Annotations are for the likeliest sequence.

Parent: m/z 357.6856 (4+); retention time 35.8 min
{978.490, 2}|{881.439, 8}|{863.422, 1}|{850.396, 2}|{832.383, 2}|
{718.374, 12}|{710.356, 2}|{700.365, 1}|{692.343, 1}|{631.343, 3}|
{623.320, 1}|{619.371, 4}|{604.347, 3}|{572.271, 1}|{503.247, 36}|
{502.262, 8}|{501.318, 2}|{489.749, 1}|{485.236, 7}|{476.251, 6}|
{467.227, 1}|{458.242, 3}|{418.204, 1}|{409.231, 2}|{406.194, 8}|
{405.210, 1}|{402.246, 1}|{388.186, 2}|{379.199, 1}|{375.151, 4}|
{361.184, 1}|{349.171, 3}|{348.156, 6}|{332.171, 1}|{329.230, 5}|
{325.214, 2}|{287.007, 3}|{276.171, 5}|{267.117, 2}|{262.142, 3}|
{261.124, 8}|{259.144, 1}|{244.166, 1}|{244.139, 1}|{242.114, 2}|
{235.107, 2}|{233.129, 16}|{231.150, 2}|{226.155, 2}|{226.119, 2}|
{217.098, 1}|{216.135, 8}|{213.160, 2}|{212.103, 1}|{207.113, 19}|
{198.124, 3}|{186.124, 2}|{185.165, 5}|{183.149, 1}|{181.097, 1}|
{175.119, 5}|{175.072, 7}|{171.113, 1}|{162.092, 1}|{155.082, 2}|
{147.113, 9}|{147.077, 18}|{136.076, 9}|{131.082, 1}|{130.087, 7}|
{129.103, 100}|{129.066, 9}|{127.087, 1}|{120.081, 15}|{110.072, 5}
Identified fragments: y1 +K (147.113); y2 +D (262.142); y3 +S (349.171); y4 +G (406.194); y5 +P (503.247); y6 +K (631.343); y7 +S (718.374); y8 +Y (881.439); y9 +P (978.490); y9^2 (489.749); b2 +SS (175.072); b6 (710.356); y1-18 (129.103); y1-17 (130.087); y4-18 (388.186); y5-18 (485.236); y7-18 (700.365); y8-18 (863.422); b6-18 (692.343); a2 (147.077); internal PGS (242.114); internal PYS (348.156); internal YSK (379.199); internal KPYS (476.251); immonium F (120.081); immonium Y (136.076)
Candidate: SSFKPYSKPGSDK
ID confidence: 0.99
Modifications: none | Elemental formula: C64H98N16O21 | Theoretical neutral mass: 1426.7092 Da | Bonds covered: 10 of 12 | Source protein: Zinc finger protein 503 (ZNF503, Q96F45) | Position in protein: 173-185 | Neutral mass: 1426.713 Da | Order taken from the database: F3-K4

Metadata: The biological material was derived from Homo sapiens. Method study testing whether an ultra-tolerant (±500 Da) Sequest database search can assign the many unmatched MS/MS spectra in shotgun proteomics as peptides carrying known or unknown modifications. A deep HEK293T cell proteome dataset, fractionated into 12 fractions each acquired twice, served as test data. Recorded for this sample: strain: HEK293T; material: cells; method: Q Exactive, data-dependent MS/MS. The sample was digested using trypsin. The method of fragmentation was HCD.